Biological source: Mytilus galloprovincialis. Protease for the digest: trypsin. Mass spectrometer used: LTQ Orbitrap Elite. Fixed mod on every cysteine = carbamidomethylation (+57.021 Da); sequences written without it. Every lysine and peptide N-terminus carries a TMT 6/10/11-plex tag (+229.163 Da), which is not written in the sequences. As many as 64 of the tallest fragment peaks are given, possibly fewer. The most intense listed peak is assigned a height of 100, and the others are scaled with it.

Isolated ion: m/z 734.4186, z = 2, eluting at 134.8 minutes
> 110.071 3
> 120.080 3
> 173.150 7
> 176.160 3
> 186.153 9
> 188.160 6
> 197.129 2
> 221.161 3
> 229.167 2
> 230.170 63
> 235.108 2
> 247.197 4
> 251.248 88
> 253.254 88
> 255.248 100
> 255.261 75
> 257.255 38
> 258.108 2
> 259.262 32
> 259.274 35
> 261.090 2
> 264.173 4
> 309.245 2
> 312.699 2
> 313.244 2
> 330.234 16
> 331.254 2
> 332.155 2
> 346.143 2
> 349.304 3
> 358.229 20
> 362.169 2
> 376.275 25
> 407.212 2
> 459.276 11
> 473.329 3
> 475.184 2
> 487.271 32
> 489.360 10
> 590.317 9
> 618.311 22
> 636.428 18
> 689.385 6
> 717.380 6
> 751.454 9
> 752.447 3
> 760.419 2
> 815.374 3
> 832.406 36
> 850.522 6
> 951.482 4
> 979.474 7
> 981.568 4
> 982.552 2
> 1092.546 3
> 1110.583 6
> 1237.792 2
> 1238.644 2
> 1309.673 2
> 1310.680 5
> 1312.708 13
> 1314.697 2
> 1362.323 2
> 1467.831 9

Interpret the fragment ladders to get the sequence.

Since the precursor at m/z 734.4186 has charge 2+, its neutral mass is 1466.823 Da.

y fragments, read from the C-terminus, starting with one water and one proton (19.018):
y1 376.275: +357.257 = K(+229.16)
y2 489.360: +113.085 = L/I
y3 636.428: +147.068 = F
y4 751.454: +115.026 = D
y5 850.522: +99.068 = V
y6 981.568: +131.046 = M
Last y ion to whole peptide (MH+): 486.26 = possibly A + W, or C(+57.02) + P, or E + Q, after taking off the terminal +229.16 (order not shown)

b-ion ladder, read starting at the N-terminus, from a single proton (1.007):
b1 358.229: +357.222 = Q with the terminal +229.16
b2 487.271: +129.042 = E
b3 618.311: +131.040 = M
b4 717.380: +99.069 = V
b5 832.406: +115.026 = D
b6 979.474: +147.068 = F
Final b -> MH+ less water: 470.35 = possibly K(+229.16) + L/I (order not shown)

The peptide comes out as QEMVDFLK, calculated mass 1466.821 Da. Note that the steps do not separate L from I.

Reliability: secure
Marked peaks: 376.275: y1, 489.360: y2, 636.428: y3, 751.454: y4, 850.522: y5, 981.568: y6, 358.229: b1, 487.271: b2, 618.311: b3, 717.380: b4, 832.406: b5, 979.474: b6, 815.374: b5-NH3, 330.234: a1, 459.276: a2, 590.317: a3, 689.385: a4, 951.482: a6, 1467.831: prec, 346.143: int(MVD), 362.169: int(VDF), 475.184: int(EMVD), 120.080: F immonium, 230.170: cleaved tag